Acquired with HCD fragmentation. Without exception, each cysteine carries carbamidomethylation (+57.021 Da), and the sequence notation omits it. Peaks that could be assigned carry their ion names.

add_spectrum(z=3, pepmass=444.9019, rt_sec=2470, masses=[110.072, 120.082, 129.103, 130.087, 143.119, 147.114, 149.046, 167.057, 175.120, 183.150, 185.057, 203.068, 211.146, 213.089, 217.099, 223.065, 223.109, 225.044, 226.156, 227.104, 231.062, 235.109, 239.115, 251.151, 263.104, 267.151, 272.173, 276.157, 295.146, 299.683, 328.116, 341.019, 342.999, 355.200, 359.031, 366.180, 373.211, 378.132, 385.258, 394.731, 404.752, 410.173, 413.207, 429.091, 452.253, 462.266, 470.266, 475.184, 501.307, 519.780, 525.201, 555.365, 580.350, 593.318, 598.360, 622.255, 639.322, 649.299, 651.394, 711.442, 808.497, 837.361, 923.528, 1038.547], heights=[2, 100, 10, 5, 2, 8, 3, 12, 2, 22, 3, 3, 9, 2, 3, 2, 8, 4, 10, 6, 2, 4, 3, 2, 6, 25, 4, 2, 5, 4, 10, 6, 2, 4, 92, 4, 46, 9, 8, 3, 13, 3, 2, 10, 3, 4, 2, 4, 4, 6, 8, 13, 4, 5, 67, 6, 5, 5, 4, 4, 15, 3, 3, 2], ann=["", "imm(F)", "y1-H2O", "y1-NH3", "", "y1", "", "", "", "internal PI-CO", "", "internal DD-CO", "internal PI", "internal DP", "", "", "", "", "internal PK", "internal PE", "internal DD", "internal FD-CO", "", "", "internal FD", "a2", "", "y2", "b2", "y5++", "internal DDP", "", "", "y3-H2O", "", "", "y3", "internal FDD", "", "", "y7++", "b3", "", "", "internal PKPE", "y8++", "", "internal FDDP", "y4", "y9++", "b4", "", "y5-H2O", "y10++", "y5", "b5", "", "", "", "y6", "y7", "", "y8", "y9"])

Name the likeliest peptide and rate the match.
FFDDPIPKPEK, high, 99%

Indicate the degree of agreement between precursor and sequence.
The calculated value is m/z 444.8993, and the resulting error is +5.8 ppm.

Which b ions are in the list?
b2, b3, b4 and b5.

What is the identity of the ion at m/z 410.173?
mz=410.173; ion=b3; description=the first 3 residues (FFD), charge 1+

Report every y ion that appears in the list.
y1, y2, y3, y4, y5, y6, y7, y8, y9 and y10.